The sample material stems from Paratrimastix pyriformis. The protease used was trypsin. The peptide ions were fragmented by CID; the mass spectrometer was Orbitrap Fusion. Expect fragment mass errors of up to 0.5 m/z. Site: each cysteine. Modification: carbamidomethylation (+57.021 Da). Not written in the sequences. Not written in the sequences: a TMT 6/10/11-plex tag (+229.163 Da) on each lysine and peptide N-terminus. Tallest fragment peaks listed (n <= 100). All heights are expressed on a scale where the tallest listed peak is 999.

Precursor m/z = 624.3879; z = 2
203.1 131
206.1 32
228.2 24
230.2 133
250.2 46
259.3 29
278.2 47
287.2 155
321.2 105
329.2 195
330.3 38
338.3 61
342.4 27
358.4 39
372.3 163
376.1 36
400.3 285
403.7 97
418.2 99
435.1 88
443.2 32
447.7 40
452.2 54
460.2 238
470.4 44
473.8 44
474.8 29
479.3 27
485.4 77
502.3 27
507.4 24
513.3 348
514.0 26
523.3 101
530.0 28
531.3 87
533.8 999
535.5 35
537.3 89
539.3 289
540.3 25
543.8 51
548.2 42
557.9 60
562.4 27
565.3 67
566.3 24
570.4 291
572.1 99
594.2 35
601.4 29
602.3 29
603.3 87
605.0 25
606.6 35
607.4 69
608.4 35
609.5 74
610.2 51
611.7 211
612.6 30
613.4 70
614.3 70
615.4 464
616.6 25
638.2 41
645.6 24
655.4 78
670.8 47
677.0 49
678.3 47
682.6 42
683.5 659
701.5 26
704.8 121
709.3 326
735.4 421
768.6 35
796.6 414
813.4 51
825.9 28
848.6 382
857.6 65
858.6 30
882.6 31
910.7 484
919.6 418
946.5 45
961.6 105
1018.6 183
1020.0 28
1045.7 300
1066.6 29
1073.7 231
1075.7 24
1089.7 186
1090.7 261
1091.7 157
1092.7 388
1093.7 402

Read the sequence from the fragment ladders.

The precursor, m/z 624.3879 with charge state 2+, has neutral mass 1246.761 Da.

y-ion series, C-terminus onward, starting at 19.018 (water plus a proton):
y2 338.3: +319.3 = maybe R + Y; order not shown
y3 452.2: +113.9 = N
y4 565.3: +113.1 = L/I
y5 678.3: +113.0 = L/I
y6 735.4: +57.1 = G
y7 848.6: +113.2 = L/I
y8 961.6: +113.0 = L/I
From: last y ion; to: whole peptide (MH+); difference: 286.2 = G with the terminal +229.16

b ladder (N-terminus first), start = proton (1.007):
b1 287.2: +286.2 = G with the terminal +229.16
b2 400.3: +113.1 = L/I
b3 513.3: +113.0 = L/I
b4 570.4: +57.1 = G
b5 683.5: +113.1 = L/I
b6 796.6: +113.1 = L/I
b7 910.7: +114.1 = N
b8 1073.7: +163.0 = Y
Remaining mass between the last b ion and MH+ - H2O: 156.1 = R

This spectrum was matched to GLLGLLNYR, which has a computed mass of 1246.760 Da. The masses do not tell L from I, so that choice is not read from the ladders.

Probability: 0.99
Marked peaks: 683.5 = b5, 910.7 = b7, 615.4 = precursor-H2O(2+), 735.4 = y6, 796.6 = b6, 848.6 = y7, 513.3 = b3, 570.4 = b4, 400.3 = b2, 1073.7 = b8, 372.3 = a2, 287.2 = b1, 321.2 = y2-NH3, 961.6 = y8, 435.1 = y3-NH3, 485.4 = a3, 565.3 = y4, 338.3 = y2, 452.2 = y3, 678.3 = y5, 768.6 = a6, 882.6 = a7, 259.3 = a1, 566.3 = y4+i